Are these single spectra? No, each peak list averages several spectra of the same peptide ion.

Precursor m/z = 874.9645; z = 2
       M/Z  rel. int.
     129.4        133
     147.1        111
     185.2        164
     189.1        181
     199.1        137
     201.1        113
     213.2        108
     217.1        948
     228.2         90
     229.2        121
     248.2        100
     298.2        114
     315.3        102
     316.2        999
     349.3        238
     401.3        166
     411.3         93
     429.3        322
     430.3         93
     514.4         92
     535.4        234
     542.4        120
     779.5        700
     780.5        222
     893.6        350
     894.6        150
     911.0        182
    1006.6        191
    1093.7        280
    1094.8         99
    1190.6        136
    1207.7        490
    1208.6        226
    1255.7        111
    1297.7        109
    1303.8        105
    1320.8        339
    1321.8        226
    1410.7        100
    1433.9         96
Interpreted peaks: {"y1 +K": 147.1, "y2 +T": 248.2, "y3 +T": 349.3, "y4 +W": 535.4, "y6 +PF": 779.5, "y7 +N": 893.6, "y8 +L": 1006.6, "y9 +S": 1093.7, "y10 +N": 1207.7, "y11 +L": 1320.8, "y12 +I": 1433.9, "b2 +SE": 217.1, "b3 +V": 316.2, "b4 +I": 429.3, "b5 +L": 542.4, "y10-NH3": 1190.6, "y11-NH3": 1303.8, "b2-H2O": 199.1, "b3-H2O": 298.2, "b4-H2O": 411.3, "a2": 189.1, "a4": 401.3, "a5": 514.4, "b4 M+1": 430.3, "y6 M+1": 780.5, "y7 M+1": 894.6, "y9 M+1": 1094.8, "y10 M+1": 1208.6, "y11 M+1": 1321.8}
Top hit: SEVILNSLNPFWTTK
Est. probability: 0.99
PTMs: none
Chemical formula: C81H125N19O24
Calculated mass: 1747.9145 Da
Cleavages seen: 12 of 14
Order taken from the database: S1-E2, P10-F11

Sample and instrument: This sample is of Zea mays origin. Which fragmentation method? HCD. Fragment tolerance: 0.5 m/z.